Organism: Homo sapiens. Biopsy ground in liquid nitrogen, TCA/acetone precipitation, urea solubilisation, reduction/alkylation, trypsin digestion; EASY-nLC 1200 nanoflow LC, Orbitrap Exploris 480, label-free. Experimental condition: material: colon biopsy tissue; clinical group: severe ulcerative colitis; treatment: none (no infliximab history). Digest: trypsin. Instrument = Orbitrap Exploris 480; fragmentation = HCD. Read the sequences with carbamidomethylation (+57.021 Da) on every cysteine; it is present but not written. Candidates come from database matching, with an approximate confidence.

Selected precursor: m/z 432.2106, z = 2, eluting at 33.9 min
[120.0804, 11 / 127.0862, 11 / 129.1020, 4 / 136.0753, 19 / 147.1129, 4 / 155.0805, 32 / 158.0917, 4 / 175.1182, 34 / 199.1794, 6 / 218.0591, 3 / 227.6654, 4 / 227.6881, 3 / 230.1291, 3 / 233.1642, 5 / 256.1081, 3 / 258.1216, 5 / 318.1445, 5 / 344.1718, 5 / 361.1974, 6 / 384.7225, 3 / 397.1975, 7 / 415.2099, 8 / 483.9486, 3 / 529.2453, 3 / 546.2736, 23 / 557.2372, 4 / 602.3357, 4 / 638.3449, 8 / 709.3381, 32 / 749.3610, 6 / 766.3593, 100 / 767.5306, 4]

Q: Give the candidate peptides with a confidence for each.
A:
1) PGYNAWR [99%]

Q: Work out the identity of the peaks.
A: 127.0862 is a2 | 136.0753 is Y immonium | 155.0805 is b2 | 158.0917 is y1-17 | 175.1182 is y1 | 230.1291 is internal AW-28 | 258.1216 is internal AW | 318.1445 is b3 | 344.1718 is y2-17 | 361.1974 is y2 | 415.2099 is y3-17 | 529.2453 is y4-17 | 546.2736 is y4 | 709.3381 is y5 | 766.3593 is y6

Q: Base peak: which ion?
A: Peak at m/z 766.3593, assigned y6: the last 6 residues (GYNAWR), charge 1+.